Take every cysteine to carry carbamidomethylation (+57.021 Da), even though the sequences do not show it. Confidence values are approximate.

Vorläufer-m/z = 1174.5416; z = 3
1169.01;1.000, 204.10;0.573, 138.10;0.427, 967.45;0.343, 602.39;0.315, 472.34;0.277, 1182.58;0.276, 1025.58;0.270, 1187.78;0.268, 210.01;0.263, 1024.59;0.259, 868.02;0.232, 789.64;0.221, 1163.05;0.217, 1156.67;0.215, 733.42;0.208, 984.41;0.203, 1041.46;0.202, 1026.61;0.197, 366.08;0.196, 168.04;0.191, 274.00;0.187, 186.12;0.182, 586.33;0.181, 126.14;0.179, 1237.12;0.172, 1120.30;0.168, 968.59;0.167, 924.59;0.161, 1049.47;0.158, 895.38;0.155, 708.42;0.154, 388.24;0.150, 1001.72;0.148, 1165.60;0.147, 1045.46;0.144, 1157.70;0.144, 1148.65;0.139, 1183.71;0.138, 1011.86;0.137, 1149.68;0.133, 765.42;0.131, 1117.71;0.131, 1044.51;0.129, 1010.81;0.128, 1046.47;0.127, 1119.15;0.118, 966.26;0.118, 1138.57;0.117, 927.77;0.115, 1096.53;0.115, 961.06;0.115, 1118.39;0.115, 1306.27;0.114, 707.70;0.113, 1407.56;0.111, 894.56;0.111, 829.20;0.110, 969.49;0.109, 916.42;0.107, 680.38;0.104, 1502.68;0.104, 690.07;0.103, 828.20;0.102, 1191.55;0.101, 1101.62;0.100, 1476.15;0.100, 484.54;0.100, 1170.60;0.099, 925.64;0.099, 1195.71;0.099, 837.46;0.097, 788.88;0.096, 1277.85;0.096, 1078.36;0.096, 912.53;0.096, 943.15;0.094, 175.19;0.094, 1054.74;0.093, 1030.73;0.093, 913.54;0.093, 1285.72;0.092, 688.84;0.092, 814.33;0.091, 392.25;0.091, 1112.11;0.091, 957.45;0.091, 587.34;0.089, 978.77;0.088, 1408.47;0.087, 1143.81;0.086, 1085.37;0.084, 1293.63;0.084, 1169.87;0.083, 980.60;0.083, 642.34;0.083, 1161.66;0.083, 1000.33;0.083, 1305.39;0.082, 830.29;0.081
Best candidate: GLTEGLHGFHVHEFGDN(deam)TAGCTSAGPHFNPLSR as its M+1 isotope, more likely than not; GLTEGLHGFHVHEFGDN(deam)TAGCTSAGPHFN(deam)PLSR, less likely
Protein match: Superoxide dismutase [Cu-Zn] (SOD1, P00441)
Location: 38-70
Annotation, assuming the first: 967.45 [y(8)] | 472.34 [y(4)] | 1182.58 [y(11)] | 1024.59 [y(9)] | 733.42 [y(6)] | 586.33 [y(5)] | 968.59 [y(8) iso1] | 1049.47 [b(10)] | 708.42 [b(7)] | 1165.60 [y(11)-NH3] | 1148.65 [b(11)] | 1183.71 [y(11) iso1] | 765.42 [b(8)] | 894.56 [y(17)²⁺] | 680.38 [a(7)] | 1476.15 [y(27)²⁺] | 1277.85 [b(25)²⁺] | 912.53 [b(9)] | 175.19 [y(1)] | 1285.72 [b(12)] | 587.34 [y(5) iso1] | 980.60 [y(19)²⁺] | 642.34 [y(12)²⁺]

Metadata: Sample: Homo sapiens. Sample details: material: cerebrospinal fluid. Protease: trypsin. MS instrument: Orbitrap Fusion Lumos | fragmentation: HCD. Fragment masses are of low resolution, good to about 0.5 m/z.